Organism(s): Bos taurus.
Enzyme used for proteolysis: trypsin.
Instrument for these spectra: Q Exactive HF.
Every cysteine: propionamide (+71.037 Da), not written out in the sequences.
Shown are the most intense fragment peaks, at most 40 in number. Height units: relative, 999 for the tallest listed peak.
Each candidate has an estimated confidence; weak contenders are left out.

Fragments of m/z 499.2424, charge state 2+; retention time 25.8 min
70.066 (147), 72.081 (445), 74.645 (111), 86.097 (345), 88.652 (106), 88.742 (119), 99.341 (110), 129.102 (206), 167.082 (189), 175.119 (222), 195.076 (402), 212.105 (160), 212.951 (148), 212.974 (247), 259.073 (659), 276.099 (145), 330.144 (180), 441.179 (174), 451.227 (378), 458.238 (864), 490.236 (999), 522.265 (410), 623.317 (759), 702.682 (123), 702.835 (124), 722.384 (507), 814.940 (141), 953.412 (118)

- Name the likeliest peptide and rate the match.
  1. QM[Oxidation]VTAFER [0.99]

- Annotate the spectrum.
  72.081,immonium V
175.119,y1
212.105,b2-CH4SO
259.073,b2-NH3
276.099,b2
451.227,y3
490.236,prec-H2O++
522.265,y4
623.317,y5
722.384,y6

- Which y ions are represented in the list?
  y1, y3, y4, y5 and y6.